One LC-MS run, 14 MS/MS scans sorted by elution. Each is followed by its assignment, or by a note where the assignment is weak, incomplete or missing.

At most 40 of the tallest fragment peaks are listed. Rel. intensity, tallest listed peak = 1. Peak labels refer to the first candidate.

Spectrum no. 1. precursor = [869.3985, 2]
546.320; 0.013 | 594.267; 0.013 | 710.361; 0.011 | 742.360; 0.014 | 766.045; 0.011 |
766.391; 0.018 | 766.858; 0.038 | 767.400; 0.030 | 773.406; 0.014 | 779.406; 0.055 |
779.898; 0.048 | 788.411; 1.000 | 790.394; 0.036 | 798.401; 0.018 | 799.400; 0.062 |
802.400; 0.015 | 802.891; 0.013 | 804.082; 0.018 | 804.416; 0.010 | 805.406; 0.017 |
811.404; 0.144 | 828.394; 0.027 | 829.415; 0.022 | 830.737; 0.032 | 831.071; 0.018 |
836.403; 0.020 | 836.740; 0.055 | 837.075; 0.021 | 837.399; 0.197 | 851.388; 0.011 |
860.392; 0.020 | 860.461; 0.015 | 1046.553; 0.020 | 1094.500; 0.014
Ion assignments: 594.267 (y5), 1094.500 (y10), 546.320 (b3-H3PO4), 1046.553 (b8-H3PO4), 837.399 (p-CH4SO^2), 860.392 (p-H2O^2)
Best match: [+304.2071]-TAS[+79.9663]GGRTEQGM[+15.9949]SR
Probability correct: 0.40
Alternative assignments: [+304.2071]-T[+79.9663]ASGGRTEQGM[+15.9949]SR 0.20
Positional isomers that this scan does not fully resolve.

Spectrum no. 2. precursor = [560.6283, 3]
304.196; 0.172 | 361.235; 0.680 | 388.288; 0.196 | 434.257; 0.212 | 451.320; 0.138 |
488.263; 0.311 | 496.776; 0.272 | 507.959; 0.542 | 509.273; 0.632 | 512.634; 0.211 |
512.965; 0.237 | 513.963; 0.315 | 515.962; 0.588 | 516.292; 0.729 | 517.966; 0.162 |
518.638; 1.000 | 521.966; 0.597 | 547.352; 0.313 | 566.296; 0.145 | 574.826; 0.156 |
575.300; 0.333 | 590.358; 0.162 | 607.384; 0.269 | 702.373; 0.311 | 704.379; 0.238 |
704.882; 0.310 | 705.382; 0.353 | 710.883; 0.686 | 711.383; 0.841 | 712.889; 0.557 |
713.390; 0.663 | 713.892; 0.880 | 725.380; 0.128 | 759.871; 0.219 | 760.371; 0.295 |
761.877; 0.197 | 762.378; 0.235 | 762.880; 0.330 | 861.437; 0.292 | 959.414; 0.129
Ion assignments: 451.320 (y1 +K[+304.2071]), 361.235 (y3^2 +RN), 434.257 (b1 +[+304.2071]-E), 590.358 (b2 +R), 959.414 (b5 +S[+79.9663]SD), 547.352 (y2-H2O), 496.776 (y6-H3PO4^2), 574.826 (y7-H3PO4^2), 861.437 (b5-H3PO4), 509.273 (b6-H3PO4^2), 566.296 (b7-H3PO4^2)
Best match: [+304.2071]-ERS[+79.9663]SDRNK[+304.2071]
Probability correct: 0.80
Alternative assignments: [+304.2071]-ERSS[+79.9663]DRNK[+304.2071] 0.15
Positional isomers that this scan does not fully resolve.
From protein: RNA-binding protein 25 (Rbm25, B2RY56)

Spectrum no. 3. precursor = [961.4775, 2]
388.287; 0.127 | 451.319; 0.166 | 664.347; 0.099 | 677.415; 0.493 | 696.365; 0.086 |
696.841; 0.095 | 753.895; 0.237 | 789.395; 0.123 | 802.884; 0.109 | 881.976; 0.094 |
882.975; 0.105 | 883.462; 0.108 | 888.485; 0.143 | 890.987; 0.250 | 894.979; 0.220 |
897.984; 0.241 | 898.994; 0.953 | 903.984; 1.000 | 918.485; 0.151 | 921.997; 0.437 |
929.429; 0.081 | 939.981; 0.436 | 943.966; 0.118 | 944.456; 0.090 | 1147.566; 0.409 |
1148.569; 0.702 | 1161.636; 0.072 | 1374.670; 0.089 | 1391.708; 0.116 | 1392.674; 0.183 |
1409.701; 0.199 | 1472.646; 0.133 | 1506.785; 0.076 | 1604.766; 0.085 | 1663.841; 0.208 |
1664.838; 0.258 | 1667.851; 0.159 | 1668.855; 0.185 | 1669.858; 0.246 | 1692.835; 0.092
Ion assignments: 451.319 (y1 +K[+304.2071]), 677.415 (y3 +PE), 664.347 (b3 +[+304.2071]-ETE), 1147.566 (b8-H3PO4)
Best match: [+304.2071]-ETESGRNS[+79.9663]PEK[+304.2071]
Probability correct: 0.70
Alternative assignments: [+304.2071]-ETES[+79.9663]GRNSPEK[+304.2071] 0.20
Positional isomers that this scan does not fully resolve.
From protein: TBC1 domain family member 8B (Tbc1d8b, A3KGB4)

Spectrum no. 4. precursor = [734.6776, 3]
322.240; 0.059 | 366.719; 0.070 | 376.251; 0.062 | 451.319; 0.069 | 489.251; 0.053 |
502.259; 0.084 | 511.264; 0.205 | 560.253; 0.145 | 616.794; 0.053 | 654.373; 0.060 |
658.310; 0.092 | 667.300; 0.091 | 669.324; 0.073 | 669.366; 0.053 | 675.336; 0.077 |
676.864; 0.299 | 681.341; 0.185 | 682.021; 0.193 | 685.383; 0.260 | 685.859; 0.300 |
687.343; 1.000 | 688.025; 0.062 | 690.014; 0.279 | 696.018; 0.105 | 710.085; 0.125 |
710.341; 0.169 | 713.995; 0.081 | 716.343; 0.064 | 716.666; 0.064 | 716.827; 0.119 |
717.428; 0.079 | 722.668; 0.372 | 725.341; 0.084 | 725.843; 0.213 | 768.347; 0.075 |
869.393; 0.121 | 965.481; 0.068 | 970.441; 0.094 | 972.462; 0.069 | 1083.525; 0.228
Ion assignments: 667.300 (y7), 768.347 (y8 +T), 869.393 (y9 +T), 970.441 (y10 +T), 1083.525 (y11 +L), 560.253 (b7^2), 616.794 (b8^2 +L), 366.719 (b4-H3PO4^2), 511.264 (b7-H3PO4^2), 658.310 (b9-H2O^2)
Best match: [+304.2071]-RTTS[+79.9663]SSDLTTTSSSSGSR
Probability correct: 0.55
Alternative assignments: [+304.2071]-RTT[+79.9663]SSSDLTTTSSSSGSR 0.15; [+304.2071]-RT[+79.9663]TSSSDLTTTSSSSGSR 0.10
Positional isomers that this scan does not fully resolve.

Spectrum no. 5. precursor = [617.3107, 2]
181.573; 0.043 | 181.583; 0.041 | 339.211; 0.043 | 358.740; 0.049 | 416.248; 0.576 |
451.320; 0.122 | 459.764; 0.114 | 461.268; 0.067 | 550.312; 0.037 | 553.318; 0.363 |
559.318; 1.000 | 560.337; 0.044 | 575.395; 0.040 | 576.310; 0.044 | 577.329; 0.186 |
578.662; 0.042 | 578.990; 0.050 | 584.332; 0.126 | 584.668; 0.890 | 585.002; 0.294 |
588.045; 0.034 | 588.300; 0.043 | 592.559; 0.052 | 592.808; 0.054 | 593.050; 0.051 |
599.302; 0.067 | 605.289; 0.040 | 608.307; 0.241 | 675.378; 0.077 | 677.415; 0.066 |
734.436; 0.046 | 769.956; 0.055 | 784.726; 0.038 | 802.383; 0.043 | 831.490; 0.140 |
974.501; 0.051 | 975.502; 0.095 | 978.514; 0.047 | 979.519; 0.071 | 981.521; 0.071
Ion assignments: 576.310 (y6), 675.378 (y7 +V), 461.268 (b2-H3PO4), 560.337 (b3-H3PO4), 608.307 (p-H2O^2)
Best match: [+304.2071]-S[+79.9663]SVSSVGAR
Probability correct: 0.50
Alternative assignments: [+304.2071]-SS[+79.9663]VSSVGAR 0.40
Positional isomers that this scan does not fully resolve.
From protein: FERM domain-containing protein 8 (Frmd8, Q3UFK8)

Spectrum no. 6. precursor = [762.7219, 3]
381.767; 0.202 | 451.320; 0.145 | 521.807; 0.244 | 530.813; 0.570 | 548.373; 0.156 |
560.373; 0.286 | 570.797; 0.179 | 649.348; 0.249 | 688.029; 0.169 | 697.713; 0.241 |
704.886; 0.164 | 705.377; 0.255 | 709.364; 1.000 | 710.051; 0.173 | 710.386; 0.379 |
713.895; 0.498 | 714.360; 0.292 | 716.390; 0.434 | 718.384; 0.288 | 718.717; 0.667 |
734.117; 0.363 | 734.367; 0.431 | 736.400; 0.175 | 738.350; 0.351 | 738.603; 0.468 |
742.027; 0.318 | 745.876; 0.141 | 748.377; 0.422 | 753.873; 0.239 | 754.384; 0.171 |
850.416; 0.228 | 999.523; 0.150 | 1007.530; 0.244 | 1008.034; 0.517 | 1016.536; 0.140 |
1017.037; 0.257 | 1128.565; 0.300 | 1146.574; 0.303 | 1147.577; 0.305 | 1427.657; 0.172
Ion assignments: 1146.574 (y10), 570.797 (b7^2), 1128.565 (y10-H2O), 1007.530 (b6-H2O), 521.807 (b7-H3PO4^2), 1147.577 (y10 13C)
Best match: [+304.2071]-GRLRS[+79.9663]ADSENALTVQER
Probability correct: 0.50
Alternative assignments: [+304.2071]-GRLRSADSENALT[+79.9663]VQER 0.05
Positional isomers that this scan does not fully resolve.

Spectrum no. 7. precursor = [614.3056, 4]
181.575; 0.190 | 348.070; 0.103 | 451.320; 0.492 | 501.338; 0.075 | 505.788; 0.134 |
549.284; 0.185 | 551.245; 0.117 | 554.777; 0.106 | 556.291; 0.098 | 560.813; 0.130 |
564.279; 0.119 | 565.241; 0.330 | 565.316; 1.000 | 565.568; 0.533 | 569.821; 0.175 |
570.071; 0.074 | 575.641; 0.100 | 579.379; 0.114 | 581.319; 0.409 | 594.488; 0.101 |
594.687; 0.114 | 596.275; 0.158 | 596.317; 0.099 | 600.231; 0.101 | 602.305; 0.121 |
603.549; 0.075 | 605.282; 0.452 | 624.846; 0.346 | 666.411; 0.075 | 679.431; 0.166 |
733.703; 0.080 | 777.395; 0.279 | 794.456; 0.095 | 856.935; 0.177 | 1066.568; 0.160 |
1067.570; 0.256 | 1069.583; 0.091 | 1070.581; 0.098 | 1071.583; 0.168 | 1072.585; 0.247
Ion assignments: 451.320 (y1 +K[+304.2071]), 579.379 (y3 +GA), 666.411 (y4 +S), 624.846 (y9^2), 777.395 (y11-H2O^2), 554.777 (b8-H3PO4^2)
Best match: [+304.2071]-APVS[+79.9663]GSRS[+79.9663]PEREASGAK[+304.2071]
Probability correct: 0.55
Alternative assignments: [+304.2071]-APVSGS[+79.9663]RS[+79.9663]PEREASGAK[+304.2071] 0.25; [+304.2071]-APVS[+79.9663]GS[+79.9663]RSPEREASGAK[+304.2071] 0.10
Positional isomers that this scan does not fully resolve.
From protein: NF-kappa-B-activating protein (Nkap, Q9D0F4)

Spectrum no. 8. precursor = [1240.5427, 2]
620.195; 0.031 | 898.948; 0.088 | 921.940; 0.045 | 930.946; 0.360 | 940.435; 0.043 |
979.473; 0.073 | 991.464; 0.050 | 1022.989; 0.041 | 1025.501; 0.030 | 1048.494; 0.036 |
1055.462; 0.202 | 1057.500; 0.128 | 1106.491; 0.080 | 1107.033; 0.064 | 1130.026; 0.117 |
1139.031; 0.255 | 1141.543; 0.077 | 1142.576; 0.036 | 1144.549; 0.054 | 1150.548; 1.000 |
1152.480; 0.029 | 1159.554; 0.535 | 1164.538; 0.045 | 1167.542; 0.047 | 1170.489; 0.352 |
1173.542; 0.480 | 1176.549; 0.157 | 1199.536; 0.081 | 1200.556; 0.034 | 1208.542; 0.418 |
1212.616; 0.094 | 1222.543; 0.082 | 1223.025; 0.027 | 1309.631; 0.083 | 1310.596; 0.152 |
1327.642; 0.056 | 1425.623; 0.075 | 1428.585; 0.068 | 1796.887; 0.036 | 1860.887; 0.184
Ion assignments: 620.195 (y5), 1310.596 (y9), 1425.623 (y10 +D), 940.435 (b6), 1055.462 (b7 +D), 1170.489 (b8 +D), 1428.585 (b11 +SGN), 1860.887 (b12 +K[+304.2071]), 930.946 (b12^2), 979.473 (b13^2 +P), 1022.989 (b14^2 +S), 1106.491 (b15^2 +S[+79.9663]), 1212.616 (y9-H3PO4), 1327.642 (y10-H3PO4), 991.464 (b7-CH4SO), 1152.480 (b8-H2O), 1796.887 (b12-CH4SO), 921.940 (b12-H2O^2), 1057.500 (b15-H3PO4^2), 1139.031 (b16-H3PO4^2), 1208.542 (p-CH4SO^2)
Best match: [+304.2071]-SM[+15.9949]GSQEDDSGNK[+304.2071]PSS[+79.9663]YS
Probability correct: 0.90
Alternative assignments: [+304.2071]-SM[+15.9949]GSQEDDSGNK[+304.2071]PS[+79.9663]SYS 0.05
Positional isomers that this scan does not fully resolve.
Formula: C85[13C]14H157N22[15N]4O43PS
Explained intensity: 47%
From protein: COP9 signalosome complex subunit 3 (Cops3, O88543)
Stretches of unproven order: S1-E6, S9-N11, Y16-S17

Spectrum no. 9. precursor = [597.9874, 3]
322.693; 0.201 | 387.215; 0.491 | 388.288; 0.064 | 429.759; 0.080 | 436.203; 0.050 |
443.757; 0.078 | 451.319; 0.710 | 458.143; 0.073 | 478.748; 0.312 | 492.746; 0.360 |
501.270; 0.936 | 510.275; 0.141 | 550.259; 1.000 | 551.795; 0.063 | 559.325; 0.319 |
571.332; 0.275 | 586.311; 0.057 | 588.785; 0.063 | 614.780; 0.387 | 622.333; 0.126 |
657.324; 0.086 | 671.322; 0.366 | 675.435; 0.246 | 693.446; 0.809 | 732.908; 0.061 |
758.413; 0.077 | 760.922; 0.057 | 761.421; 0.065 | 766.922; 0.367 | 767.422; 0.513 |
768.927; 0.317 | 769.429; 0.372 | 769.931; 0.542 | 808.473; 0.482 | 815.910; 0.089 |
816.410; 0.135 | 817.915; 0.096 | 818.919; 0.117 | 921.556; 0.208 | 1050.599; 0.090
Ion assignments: 451.319 (y1 +K[+304.2071]), 693.446 (y3 +EL), 808.473 (y4 +D), 921.556 (y5 +I), 1050.599 (y6 +E), 436.203 (b4^2), 492.746 (b5^2 +I), 550.259 (b6^2 +D), 614.780 (b7^2 +E), 671.322 (b8^2 +L), 675.435 (y3-H2O), 657.324 (y8-H2O^2), 322.693 (b3-H3PO4^2), 387.215 (b4-H3PO4^2), 443.757 (b5-H3PO4^2), 501.270 (b6-H3PO4^2), 622.333 (b8-H3PO4^2)
Best match: [+304.2071]-RNS[+79.9663]EIDELK[+304.2071]
Probability correct: 0.99
Formula: C61[13C]14H129N16[15N]4O27P
Explained intensity: 61%
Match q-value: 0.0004
From protein: Pericentrin (Pcnt, P48725)
Stretches of unproven order: R1-S3

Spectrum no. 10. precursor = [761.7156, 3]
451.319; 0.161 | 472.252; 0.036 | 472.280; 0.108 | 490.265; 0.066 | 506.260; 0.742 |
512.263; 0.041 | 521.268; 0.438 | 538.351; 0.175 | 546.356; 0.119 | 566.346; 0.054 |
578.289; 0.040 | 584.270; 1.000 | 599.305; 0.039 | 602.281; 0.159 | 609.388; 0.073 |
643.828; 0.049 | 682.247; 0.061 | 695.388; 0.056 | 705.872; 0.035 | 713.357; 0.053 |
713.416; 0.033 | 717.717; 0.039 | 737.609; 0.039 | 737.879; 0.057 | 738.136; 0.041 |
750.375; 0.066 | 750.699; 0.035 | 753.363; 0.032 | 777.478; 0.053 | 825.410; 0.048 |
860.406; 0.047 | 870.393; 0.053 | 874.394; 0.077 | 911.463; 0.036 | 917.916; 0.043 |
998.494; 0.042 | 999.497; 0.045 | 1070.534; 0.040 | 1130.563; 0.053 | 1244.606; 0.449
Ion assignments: 451.319 (y1 +K[+304.2071]), 566.346 (y2 +D), 695.388 (y3 +E), 911.463 (y5 +SE), 998.494 (y6 +S), 999.497 (y6 13C)
Best match: [+304.2071]-RASSDLS[+79.9663]IASSEEDK[+304.2071]
Probability correct: 0.60
Alternative assignments: [+304.2071]-RASS[+79.9663]DLSIASSEEDK[+304.2071] 0.10; [+304.2071]-RASSDLSIAS[+79.9663]SEEDK[+304.2071] 0.10; [+304.2071]-RAS[+79.9663]SDLSIASSEEDK[+304.2071] 0.05
Positional isomers that this scan does not fully resolve.
From protein: STE20-like serine/threonine-protein kinase (Slk, O54988)

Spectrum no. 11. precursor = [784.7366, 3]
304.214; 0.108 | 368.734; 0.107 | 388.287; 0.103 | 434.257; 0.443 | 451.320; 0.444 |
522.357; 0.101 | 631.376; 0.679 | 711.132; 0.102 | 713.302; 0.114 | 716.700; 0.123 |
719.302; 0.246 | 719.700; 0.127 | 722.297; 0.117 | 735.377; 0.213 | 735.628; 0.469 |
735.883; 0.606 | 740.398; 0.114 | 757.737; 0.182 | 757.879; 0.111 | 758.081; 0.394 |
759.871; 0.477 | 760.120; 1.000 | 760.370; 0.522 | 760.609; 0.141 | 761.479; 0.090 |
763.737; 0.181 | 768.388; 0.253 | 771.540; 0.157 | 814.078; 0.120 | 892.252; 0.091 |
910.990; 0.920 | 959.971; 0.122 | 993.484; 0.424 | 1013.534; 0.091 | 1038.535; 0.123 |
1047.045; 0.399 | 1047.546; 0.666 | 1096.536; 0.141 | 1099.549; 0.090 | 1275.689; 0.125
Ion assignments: 451.320 (y1 +K[+304.2071]), 304.214 (y2^2 +R), 368.734 (y3^2 +E), 959.971 (y13^2), 434.257 (b1 +[+304.2071]-E), 993.484 (b6), 631.376 (y8-H3PO4^2), 910.990 (y13-H3PO4^2)
Best match: [+304.2071]-EPAFEDITLES[+79.9663]ERK[+304.2071]
Probability correct: 0.80
Alternative assignments: [+304.2071]-EPAFEDIT[+79.9663]LESERK[+304.2071] 0.10
Positional isomers that this scan does not fully resolve.
From protein: Pre-mRNA-processing factor 40 homolog A (Prpf40a, Q9R1C7)

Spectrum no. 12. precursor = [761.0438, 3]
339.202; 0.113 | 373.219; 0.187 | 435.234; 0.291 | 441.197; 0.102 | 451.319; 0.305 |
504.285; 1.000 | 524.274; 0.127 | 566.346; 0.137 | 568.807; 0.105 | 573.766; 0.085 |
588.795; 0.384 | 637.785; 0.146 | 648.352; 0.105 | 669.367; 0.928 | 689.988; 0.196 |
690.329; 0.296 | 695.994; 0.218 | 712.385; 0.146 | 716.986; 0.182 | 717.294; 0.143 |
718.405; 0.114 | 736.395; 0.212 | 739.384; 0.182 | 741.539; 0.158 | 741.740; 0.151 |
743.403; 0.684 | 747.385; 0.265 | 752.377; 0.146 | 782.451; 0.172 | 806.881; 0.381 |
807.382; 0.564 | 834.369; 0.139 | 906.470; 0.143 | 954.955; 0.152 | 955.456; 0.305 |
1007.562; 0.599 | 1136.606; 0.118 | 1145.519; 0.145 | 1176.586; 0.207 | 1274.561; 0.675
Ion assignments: 373.219 (y3 +PTR), 669.367 (y6 +PQA), 782.451 (y7 +L), 1007.562 (y9 +PQ), 504.285 (y9^2), 1136.606 (y10 +E), 568.807 (y10^2), 834.369 (b4), 1145.519 (b7 +PDV), 1274.561 (b8 +E), 736.395 (b4-H3PO4), 1176.586 (b8-H3PO4), 339.202 (internal-PQL), 441.197 (internal-PDVE)
Best match: [+304.2071]-SQS[+79.9663]FPDVEPQLPQAPTR
Probability correct: 0.45
Alternative assignments: [+304.2071]-S[+79.9663]QSFPDVEPQLPQAPTR 0.45
Positional isomers that this scan does not fully resolve.
From protein: Tensin-1 (Tns1, E9Q0S6)

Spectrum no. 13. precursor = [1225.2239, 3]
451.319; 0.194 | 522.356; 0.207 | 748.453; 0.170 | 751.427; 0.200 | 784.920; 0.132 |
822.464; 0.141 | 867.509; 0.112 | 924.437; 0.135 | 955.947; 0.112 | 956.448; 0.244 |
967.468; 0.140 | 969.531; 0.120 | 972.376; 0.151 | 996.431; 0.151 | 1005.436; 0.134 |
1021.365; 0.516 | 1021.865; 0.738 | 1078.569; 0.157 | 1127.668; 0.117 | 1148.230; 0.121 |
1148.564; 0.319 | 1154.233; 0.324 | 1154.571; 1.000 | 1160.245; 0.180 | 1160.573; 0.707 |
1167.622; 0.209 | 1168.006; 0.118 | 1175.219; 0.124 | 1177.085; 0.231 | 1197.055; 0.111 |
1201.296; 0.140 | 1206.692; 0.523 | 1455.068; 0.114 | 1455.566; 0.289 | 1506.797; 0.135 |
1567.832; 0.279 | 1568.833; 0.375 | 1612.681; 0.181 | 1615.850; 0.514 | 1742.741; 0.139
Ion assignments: 451.319 (y1 +K[+304.2071]), 522.356 (y2 +A), 751.427 (y5 +GGD), 822.464 (y6 +A), 969.531 (y7 +F), 1567.832 (y13), 924.437 (b6-H3PO4), 1568.833 (y13 13C)
Best match: [+304.2071]-SNS[+79.9663]FSDEREFSAPST[+79.9663]PTGTLEFAGGDAK[+304.2071]
Probability correct: 0.15
Alternative assignments: [+304.2071]-S[+79.9663]NSFSDEREFSAPST[+79.9663]PTGTLEFAGGDAK[+304.2071] 0.10; [+304.2071]-SNSFS[+79.9663]DEREFSAPST[+79.9663]PTGTLEFAGGDAK[+304.2071] 0.10; [+304.2071]-SNS[+79.9663]FSDEREFSAPS[+79.9663]TPTGTLEFAGGDAK[+304.2071] 0.05
Positional isomers that this scan does not fully resolve.

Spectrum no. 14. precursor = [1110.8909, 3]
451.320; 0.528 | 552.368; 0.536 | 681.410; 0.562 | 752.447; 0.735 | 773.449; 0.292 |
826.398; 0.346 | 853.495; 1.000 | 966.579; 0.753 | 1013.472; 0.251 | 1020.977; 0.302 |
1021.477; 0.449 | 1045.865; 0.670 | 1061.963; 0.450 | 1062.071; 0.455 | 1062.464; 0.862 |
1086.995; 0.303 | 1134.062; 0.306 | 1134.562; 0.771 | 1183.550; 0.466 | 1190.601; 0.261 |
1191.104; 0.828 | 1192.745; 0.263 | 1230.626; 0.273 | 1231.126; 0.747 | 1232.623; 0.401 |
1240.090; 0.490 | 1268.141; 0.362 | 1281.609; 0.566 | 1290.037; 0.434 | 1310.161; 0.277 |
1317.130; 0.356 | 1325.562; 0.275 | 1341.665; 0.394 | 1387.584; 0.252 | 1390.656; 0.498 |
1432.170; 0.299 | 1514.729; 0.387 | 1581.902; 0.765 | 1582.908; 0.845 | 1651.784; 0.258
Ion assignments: 451.320 (y1 +K[+304.2071]), 552.368 (y2 +T), 681.410 (y3 +E), 752.447 (y4 +A), 853.495 (y5 +T), 966.579 (y6 +L), 1192.745 (y8 +LL), 1581.902 (y11 +PYE), 1230.626 (y18^2), 773.449 (b5-H3PO4), 1514.729 (b11-H3PO4), 1651.784 (b12-H3PO4), 826.398 (b12-H3PO4^2), 1020.977 (b15-H3PO4^2), 1134.062 (b17-H3PO4^2), 1190.601 (b18-H3PO4^2), 1281.609 (b19-NH3^2), 1317.130 (b20-NH3^2), 1432.170 (b22-NH3^2), 1021.477 (b15-H3PO4^2 13C), 1134.562 (b17-H3PO4^2 13C), 1231.126 (y18^2 13C), 1582.908 (y11 13C)
Best match: [+304.2071]-IQS[+79.9663]SAPQEEEEHPYELLLTAETK[+304.2071]
Probability correct: 0.45
Alternative assignments: [+304.2071]-IQSS[+79.9663]APQEEEEHPYELLLTAETK[+304.2071] 0.45
Positional isomers that this scan does not fully resolve.

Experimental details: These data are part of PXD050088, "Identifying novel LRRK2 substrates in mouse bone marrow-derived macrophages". Sample species: Mus musculus. The protein sample was treated with trypsin for digestion. Recorded with CID fragmentation (instrument: Orbitrap Eclipse).